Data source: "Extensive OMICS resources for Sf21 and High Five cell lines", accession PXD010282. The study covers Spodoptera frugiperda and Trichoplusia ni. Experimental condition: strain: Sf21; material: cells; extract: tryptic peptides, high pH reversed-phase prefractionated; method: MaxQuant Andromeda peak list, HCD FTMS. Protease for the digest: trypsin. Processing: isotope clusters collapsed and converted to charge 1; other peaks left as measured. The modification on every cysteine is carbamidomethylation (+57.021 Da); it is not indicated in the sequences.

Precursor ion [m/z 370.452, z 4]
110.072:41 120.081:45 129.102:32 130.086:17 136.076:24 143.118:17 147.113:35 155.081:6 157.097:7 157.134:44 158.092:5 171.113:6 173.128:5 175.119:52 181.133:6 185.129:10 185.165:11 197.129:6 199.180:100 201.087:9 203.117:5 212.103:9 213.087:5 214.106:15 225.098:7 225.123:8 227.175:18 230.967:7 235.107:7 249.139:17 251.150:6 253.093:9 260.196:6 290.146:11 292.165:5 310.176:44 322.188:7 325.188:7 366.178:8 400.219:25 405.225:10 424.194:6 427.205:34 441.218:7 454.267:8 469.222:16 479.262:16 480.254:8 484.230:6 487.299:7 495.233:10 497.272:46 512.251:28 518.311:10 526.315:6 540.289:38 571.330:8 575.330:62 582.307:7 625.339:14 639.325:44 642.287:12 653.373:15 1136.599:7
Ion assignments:
- y1 +R, 175.119
- y2 +D, 290.146
- y3 +H, 427.205
- y3++, 214.106
- y4 +L, 540.289
- y5 +L, 653.373
- y10, 1136.599
- b2 +AL, 185.129
- b5 +ASH, 480.254
- y1-NH3, 158.092
- y12-NH3++, 639.325
- b4-H2O, 325.188
- a2, 157.134
- internal-LHD, 366.178
- internal-LLHD, 479.262
- imm H, 110.072
- imm F, 120.081
Match: ALASHGAAFLLHDR
ID confidence: 99%
PTMs: none | Monoisotopic mass: 1477.7790 Da | Explained intensity: 35% | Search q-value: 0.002 | Neutral mass: 1477.779 Da | Peptide ends: one end was not made by the enzyme